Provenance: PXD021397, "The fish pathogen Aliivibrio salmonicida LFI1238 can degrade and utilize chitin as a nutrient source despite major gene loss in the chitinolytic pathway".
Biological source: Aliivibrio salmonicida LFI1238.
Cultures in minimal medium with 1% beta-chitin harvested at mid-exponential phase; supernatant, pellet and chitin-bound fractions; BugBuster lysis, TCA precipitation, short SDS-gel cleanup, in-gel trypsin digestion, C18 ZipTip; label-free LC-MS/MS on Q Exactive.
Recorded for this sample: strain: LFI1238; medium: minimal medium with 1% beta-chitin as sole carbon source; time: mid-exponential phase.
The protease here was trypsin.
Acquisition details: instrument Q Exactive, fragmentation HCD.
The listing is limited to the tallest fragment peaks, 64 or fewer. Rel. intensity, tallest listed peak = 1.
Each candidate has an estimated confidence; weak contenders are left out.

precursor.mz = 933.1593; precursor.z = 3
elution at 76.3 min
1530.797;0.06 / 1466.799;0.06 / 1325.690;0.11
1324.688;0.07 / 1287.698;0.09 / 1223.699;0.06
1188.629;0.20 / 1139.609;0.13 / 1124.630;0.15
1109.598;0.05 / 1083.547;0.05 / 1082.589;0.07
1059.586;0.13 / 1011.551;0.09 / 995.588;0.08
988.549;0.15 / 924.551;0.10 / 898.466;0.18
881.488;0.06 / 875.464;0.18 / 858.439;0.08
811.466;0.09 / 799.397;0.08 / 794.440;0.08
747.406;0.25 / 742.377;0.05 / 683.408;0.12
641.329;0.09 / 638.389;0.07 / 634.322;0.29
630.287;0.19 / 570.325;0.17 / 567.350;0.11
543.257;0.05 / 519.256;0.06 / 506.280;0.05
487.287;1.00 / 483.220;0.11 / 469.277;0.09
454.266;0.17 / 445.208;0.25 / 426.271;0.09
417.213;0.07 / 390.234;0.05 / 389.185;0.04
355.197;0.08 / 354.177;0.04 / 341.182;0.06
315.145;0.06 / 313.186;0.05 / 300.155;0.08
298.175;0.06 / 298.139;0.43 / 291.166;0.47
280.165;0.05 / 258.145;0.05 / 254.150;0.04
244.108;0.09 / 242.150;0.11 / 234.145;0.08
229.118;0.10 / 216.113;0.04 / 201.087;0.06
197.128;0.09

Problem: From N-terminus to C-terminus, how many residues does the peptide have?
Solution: Number of residues: 27.

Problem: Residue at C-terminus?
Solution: Lysine, written K.

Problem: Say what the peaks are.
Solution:
* 234.145 = y2
* 291.166 = y3
* 390.234 = y4
* 487.287 = y5
* 634.322 = y6
* 747.406 = y7
* 875.464 = y8
* 988.549 = y9
* 1059.586 = y10
* 1188.629 = y11
* 1287.698 = y12
* 1530.797 = y14
* 354.177 = b4
* 483.220 = b5
* 630.287 = b6
* 1083.547 = b11
* 1324.688 = b14
* 469.277 = y5-18
* 570.325 = y6-64
* 683.408 = y7-64
* 811.466 = y8-64
* 858.439 = y8-17
* 924.551 = y9-64
* 995.588 = y10-64
* 1124.630 = y11-64
* 1223.699 = y12-64
* 1466.799 = y14-64
* 197.128 = int. PV
* 201.087 = int. AE
* 216.113 = int. GW-28
* 229.118 = int. VE
* 242.150 = int. LQ
* 244.108 = int. GW
* 254.150 = int. PVG
* 258.145 = int. VTG
* 280.165 = int. PVT-18
* 298.139 = int. PAE
* 298.175 = int. PVT
* 300.155 = int. VEA
* 313.186 = int. ALQ
* 315.145 = int. AGW
* 341.182 = int. PVGS
* 355.197 = int. PVTG
* 389.185 = int. QLM(+15.99)
* 426.271 = int. ALQL
* 445.208 = int. PAEF
* 454.266 = int. PVTGV
* 567.350 = int. PVTGVI
* 641.329 = int. PAEFPV
* 1325.690 = b14 13C

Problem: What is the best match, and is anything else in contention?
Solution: GQPAEFPVTGVIAGWVEALQLM(+15.99)PVGSK - 99%

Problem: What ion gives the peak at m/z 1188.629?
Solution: The signal at m/z 1188.629 is annotated y11: the last 11 residues (EALQLMPVGSK), charge 1+.

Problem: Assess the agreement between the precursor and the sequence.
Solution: Using the theoretical m/z of 933.1580, one obtains an error of +1.4 ppm.